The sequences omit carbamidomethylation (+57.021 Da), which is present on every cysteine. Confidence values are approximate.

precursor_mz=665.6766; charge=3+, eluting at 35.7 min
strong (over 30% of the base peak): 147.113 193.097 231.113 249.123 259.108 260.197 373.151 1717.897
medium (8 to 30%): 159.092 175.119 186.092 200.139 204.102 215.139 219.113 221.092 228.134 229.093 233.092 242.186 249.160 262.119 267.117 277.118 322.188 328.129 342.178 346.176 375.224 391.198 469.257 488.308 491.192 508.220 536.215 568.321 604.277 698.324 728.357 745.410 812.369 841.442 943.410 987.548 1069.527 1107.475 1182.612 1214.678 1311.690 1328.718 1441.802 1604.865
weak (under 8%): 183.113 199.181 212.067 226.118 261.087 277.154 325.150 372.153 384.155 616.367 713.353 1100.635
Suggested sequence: EFNYINNLKNEQIDIK (prob. 0.99)
Precursor mass error: -1.5 ppm
Bond coverage: 13 of 15
Source protein: Nucleolar preribosomal GTPase, putative (PF3D7_0528800, Q8I3H9)
Precursor neutral mass: 1994.008 Da
Order not shown by the fragments: E1-F2, K9-N10
Annotation: 373.151 is b3-H2O, 249.123 is a2, 260.197 is y2, 147.113 is y1, 259.108 is b2-H2O, 1328.718 is y11, 987.548 is y8, 342.178 is internal INN, 229.093 is internal NN, 375.224 is y3, 1441.802 is y12, 249.160 is internal YI-CO, 228.134 is internal IN, 277.118 is b2, 536.215 is b4-H2O, 242.186 is y2-H2O, 391.198 is internal NYI, 1214.678 is y10, 262.119 is internal FN, 841.442 is y7-H2O, 488.308 is y4, 1604.865 is y13, 1311.690 is y11-NH3, 745.410 is y6, 200.139 is internal IN-CO, 372.153 is internal NEQ, 1100.635 is y9, 616.367 is y5, 277.154 is internal YI

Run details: Sample species: Plasmodium falciparum 3D7. Sample details: strain: 3D7; genotype: PfMed31 HA-tagged; treatment: bait: PfMed31-HA. Protease: trypsin. Run on Q Exactive.